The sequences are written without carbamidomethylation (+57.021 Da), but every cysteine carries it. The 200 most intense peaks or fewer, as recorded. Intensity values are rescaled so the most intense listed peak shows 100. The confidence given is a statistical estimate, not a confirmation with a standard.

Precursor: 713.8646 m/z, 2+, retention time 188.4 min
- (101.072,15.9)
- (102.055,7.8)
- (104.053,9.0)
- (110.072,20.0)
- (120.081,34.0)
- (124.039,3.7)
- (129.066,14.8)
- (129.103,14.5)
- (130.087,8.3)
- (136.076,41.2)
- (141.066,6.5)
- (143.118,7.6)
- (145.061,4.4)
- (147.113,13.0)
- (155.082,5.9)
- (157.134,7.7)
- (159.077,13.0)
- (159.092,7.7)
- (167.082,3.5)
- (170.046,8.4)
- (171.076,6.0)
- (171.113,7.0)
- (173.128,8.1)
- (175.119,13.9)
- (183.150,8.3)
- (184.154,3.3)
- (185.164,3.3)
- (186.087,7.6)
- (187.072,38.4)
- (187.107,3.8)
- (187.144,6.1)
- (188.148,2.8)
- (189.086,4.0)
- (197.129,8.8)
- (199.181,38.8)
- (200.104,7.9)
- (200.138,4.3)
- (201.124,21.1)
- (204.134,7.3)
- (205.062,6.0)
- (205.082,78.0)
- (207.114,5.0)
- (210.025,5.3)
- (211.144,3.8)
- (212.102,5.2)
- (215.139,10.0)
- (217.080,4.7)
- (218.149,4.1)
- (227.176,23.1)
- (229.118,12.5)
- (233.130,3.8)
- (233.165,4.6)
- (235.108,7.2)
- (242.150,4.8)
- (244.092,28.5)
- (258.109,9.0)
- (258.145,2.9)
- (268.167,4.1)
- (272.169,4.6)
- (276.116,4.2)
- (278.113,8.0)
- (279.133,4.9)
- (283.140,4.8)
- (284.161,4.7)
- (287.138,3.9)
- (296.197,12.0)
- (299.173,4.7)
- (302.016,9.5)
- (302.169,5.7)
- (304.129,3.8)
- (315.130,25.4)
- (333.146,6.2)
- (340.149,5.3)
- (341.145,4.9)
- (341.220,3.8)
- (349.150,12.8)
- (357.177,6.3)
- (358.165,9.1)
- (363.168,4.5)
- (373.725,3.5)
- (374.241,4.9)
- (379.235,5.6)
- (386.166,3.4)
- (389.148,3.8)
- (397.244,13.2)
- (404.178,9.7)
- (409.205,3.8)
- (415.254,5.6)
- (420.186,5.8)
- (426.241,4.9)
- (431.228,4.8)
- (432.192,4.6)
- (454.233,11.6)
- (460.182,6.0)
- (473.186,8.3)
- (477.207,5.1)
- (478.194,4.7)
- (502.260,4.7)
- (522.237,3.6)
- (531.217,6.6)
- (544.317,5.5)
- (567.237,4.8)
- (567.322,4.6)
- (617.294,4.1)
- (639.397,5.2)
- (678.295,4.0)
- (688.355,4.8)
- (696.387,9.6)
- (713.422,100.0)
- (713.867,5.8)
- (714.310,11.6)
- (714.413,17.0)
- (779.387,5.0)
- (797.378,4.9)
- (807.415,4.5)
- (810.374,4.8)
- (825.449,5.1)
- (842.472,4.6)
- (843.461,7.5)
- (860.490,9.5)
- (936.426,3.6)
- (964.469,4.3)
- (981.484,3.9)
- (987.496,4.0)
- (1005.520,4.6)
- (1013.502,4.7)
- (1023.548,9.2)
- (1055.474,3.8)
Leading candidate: LLSTLFANYAGADA
Confidence: very high
Also possible: none in contention
Intensity explained: 38%; Bond coverage: 7 of 13; Protein match: Myosin-7 (MYH7, P12883); Protein positions: 616-629; Organism: Homo sapiens; Order taken from the database: S3-T4, L5-N8, D13-A14
Assigned peaks:
m/z 120.081: immonium F
m/z 136.076: immonium Y
m/z 187.072: y2-H2O
m/z 199.181: a2
m/z 200.104: int(AGA)
m/z 205.082: y2
m/z 227.176: b2
m/z 244.092: int(GAD)
m/z 258.109: y3-H2O
m/z 276.116: y3
m/z 284.161: int(LST-H2O)
m/z 296.197: b3-H2O
m/z 302.169: int(LST)
m/z 315.130: y4-H2O
m/z 333.146: y4
m/z 349.150: int(ANY)
m/z 363.168: int(YAGA)
m/z 386.166: y5-H2O
m/z 397.244: b4-H2O
m/z 404.178: y5
m/z 415.254: b4
m/z 420.186: int(ANYA)
m/z 567.237: y6
m/z 713.867: precursor++
m/z 842.472: b8-H2O
m/z 843.461: b8-NH3
m/z 860.490: b8
m/z 1023.548: b9

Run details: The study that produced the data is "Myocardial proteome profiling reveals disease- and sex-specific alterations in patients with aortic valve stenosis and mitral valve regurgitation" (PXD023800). The sample is from Homo sapiens. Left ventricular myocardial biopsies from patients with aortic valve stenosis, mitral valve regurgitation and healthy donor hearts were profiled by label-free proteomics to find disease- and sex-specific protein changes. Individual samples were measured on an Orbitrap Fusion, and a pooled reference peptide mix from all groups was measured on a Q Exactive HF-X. Sample details: run type: pooled QC; method: Q Exactive HF-X, label-free data-dependent acquisition, unfractionated. The proteins underwent trypsin digestion. Peptides were fragmented with HCD.